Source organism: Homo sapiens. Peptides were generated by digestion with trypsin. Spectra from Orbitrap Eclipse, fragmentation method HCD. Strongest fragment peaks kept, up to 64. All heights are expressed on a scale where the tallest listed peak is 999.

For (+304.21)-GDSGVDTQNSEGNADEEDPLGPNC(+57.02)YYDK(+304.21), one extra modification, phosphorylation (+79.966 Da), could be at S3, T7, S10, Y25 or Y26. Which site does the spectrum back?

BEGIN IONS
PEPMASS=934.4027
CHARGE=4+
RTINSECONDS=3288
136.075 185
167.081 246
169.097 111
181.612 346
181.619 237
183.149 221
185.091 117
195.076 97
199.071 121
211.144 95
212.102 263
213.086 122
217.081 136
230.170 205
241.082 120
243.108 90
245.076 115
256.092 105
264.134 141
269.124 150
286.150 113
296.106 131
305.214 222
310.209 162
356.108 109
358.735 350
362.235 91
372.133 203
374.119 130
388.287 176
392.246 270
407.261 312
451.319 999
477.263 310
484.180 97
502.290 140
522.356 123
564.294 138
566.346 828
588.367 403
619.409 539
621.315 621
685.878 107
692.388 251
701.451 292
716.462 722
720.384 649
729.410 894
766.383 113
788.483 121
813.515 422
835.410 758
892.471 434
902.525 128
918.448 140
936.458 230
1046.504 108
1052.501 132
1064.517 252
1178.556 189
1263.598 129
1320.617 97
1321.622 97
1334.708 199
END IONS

A modification at S10 accounts for b7 at 936.458, b8 at 1064.517 and b9 at 1178.556, whereas one at T7 does not. On the basis of b4 at 621.315, b5 at 720.384 and b6 at 835.410, the site that fits is S10, not S3. Ion(s) y4 at 892.471, y5 at 1052.501 and y7 at 1263.598: match for S10, no match for Y25. S10 is the site: (+304.21)-GDSGVDTQNS(+79.97)EGNADEEDPLGPNC(+57.02)YYDK(+304.21).

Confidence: 99%
Marked peaks:
- 451.319: y1
- 566.346: y2
- 729.410: y3
- 892.471: y4
- 1052.501: y5
- 1263.598: y7
- 1320.617: y8
- 362.235: b1
- 477.263: b2
- 564.294: b3
- 621.315: b4
- 720.384: b5
- 835.410: b6
- 936.458: b7
- 1064.517: b8
- 1178.556: b9
- 918.448: b7-H2O
- 1046.504: b8-H2O
- 692.388: a5
- 183.149: int(PL-CO)
- 185.091: int(DP-CO)
- 199.071: int(DT-H2O)
- 211.144: int(PL)
- 212.102: int(PN)
- 213.086: int(DP)
- 217.081: int(DT)
- 243.108: int(QN)
- 245.076: int(DE)
- 269.124: int(GPN)
- 356.108: int(DEE-H2O)
- 372.133: int(PNC(+57.02))
- 374.119: int(DEE)
- 136.075: Imm-Y
- 305.214: whole tag
- 1321.622: y8 13C